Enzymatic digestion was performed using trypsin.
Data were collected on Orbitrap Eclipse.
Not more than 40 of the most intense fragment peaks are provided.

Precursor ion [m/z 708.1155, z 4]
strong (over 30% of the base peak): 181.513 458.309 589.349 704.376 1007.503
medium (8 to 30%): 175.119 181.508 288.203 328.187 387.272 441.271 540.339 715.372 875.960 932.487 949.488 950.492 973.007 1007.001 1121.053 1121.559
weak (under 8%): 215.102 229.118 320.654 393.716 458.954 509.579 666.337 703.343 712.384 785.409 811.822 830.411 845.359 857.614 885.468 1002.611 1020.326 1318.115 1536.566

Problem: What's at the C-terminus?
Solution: R, arginine.

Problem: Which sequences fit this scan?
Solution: VDLLVC[Carbamidomethyl]NAGILREDSLEDIDMAVLR [confident]

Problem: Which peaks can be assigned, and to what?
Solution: 175.119 y(1)+; 288.203 y(2)+; 387.272 y(3)+; 458.309 y(4)+; 589.349 y(5)+; 704.376 y(6)+; 932.487 y(8)+; 973.007 y(17)++; 215.102 b(2)+; 328.187 b(3)+; 441.271 b(4)+; 540.339 b(5)+; 949.488 b(17)++; 1007.001 b(18)++; 1121.053 b(20)++; 875.960 b(16)-H2O++; 229.118 internal-DL; 1007.503 b(18)++ M+1; 1121.559 b(20)++ M+1

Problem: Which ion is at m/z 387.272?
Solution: Ion: y(3)+. m/z: 387.272. Corresponds to the last 3 residues (VLR), charge 1+.

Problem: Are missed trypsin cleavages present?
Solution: Yes; the enzyme missed 1, after R12.

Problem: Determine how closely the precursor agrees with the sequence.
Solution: Compared with the calculated m/z (708.1176), the error amounts to -2.9 ppm.

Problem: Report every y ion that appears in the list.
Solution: y1, y2, y3, y4, y5, y6, y8 and y17.